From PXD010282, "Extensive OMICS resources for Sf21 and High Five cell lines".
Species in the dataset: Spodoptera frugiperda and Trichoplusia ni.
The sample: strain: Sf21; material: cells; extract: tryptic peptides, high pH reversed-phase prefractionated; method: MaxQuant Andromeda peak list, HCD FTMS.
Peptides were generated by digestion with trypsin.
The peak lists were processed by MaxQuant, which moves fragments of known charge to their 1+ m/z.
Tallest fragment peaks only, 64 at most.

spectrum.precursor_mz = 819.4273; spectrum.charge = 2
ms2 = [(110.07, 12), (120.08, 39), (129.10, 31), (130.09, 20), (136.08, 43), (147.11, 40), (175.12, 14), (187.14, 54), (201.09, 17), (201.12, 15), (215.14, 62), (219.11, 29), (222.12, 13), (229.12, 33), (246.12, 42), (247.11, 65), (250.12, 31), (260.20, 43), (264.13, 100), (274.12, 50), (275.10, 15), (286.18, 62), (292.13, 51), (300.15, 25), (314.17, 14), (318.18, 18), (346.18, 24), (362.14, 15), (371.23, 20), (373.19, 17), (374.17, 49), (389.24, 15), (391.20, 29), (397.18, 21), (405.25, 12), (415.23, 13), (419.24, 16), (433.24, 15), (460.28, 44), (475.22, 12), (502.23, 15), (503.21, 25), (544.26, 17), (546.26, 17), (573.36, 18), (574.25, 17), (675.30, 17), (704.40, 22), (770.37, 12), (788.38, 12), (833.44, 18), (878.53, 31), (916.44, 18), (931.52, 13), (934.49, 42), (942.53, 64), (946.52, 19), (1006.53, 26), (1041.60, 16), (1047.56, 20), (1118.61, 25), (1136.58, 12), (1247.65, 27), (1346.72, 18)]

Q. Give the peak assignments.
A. 129.10: y1-H2O, 130.09: y1-NH3, 136.08: imm Y, 147.11: y1, 187.14: internal LT-CO, 201.09: internal EA, 201.12: internal VE-CO, 215.14: internal LT, 229.12: internal VE, 260.20: y2, 264.13: a2, 274.12: b2-H2O, 275.10: b2-NH3, 286.18: internal ALT, 292.13: b2, 300.15: internal VEA, 314.17: internal EAL, 362.14: internal TEM, 371.23: y3-H2O, 373.19: b3-H2O, 374.17: b3-NH3, 389.24: y3, 391.20: b3, 460.28: y4, 475.22: internal LTEM, 502.23: b4-H2O, 503.21: b4-NH3, 573.36: y5, 574.25: b5-NH3, 704.40: y6, 788.38: b7-NH3, 833.44: y7, 916.44: b8-H2O, 934.49: y8, 1118.61: y10, 1247.65: y11, 1346.72: y12

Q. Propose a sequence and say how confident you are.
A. QYVEALTEMIAELK
Conf.: 99%

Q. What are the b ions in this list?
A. b2 and b3.